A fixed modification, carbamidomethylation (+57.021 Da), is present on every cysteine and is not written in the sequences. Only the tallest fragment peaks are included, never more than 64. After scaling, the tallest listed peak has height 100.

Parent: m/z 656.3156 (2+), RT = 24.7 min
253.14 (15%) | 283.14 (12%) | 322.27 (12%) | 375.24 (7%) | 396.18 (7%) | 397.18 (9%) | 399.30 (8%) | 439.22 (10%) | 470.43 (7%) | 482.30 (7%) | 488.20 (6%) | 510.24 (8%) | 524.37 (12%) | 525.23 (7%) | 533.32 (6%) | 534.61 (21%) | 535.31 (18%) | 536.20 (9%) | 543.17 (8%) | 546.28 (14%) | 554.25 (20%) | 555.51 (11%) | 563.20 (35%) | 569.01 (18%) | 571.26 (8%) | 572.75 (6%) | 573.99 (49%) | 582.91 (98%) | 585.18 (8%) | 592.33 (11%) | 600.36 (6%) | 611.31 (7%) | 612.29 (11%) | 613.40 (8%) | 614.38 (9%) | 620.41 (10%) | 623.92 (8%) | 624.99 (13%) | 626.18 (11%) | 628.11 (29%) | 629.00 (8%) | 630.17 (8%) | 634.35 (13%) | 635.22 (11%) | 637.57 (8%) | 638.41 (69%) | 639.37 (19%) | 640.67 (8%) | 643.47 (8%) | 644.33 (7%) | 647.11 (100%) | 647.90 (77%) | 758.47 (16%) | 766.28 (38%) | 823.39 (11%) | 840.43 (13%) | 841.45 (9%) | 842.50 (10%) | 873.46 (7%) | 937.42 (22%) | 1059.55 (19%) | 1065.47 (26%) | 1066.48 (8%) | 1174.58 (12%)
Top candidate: HDGEDVLGNKVE
Match confidence: secure
Molecular formula: C54H86N16O22
Calculated monoisotopic mass: 1310.6103 Da
Precursor error: +4.9 ppm
Matched intensity: 43%
Backbone bonds with an ion: 9 of 11
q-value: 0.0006
Neutral mass: 1310.617 Da
Matched peaks: y3 375.24 | y5 546.28 | y7 758.47 | y8 873.46 | y10 1059.55 | y11 1174.58 | b2 253.14 | b4 439.22 | b5 554.25 | b7 766.28 | b8 823.39 | b9 937.42 | b10 1065.47 | b10(2+) 533.32 | b11(2+) 582.91 | b11-H2O(2+) 573.99 | precursor-H2O(2+) 647.11 | b10+i 1066.48

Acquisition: Experimental condition: run type: standard; material: synthetic tryptic peptide pool. Run on Orbitrap Fusion ETD, fragmented with CID. The fragment scans are low resolution (about ±0.5 m/z). Sample: chemically synthesised peptides.